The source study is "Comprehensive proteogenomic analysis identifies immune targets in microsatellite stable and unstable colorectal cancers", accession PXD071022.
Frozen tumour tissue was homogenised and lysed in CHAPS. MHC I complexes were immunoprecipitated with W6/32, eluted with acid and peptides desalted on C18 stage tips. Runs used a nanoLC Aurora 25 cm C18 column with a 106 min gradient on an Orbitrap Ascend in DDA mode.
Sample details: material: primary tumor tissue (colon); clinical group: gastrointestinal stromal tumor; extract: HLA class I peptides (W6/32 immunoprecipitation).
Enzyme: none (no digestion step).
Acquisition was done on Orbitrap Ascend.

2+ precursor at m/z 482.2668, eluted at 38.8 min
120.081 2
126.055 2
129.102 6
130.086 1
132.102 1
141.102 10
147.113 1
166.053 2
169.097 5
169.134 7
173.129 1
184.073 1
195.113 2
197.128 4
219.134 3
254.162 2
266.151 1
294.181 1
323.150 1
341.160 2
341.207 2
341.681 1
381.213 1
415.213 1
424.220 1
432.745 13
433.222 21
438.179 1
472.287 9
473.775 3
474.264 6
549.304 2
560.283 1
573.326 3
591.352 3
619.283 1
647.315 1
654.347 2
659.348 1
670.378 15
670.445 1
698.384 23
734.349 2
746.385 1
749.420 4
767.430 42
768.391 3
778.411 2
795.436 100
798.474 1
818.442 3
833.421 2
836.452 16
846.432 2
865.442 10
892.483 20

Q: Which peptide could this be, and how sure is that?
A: APPPEPRSL (0.99)

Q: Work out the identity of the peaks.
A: 132.102: y1 | 219.134: y2 | 472.287: y4 | 698.384: y6 | 795.436: y7 | 892.483: y8 | 169.097: b2 | 266.151: b3 | 778.411: y7-NH3 | 141.102: a2 | 195.113: int. PP | 254.162: int. PR

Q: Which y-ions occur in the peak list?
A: y1, y2, y4, y6, y7 and y8.

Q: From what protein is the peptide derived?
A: ATPase family AAA domain-containing protein 2 (ATAD2, Q6PL18), residues 962 to 970.

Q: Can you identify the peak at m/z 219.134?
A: mz=219.134; ion=y2; description=the last 2 residues (SL), charge 1+

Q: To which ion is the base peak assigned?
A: mz=795.436; ion=y7; description=the last 7 residues (PPEPRSL), charge 1+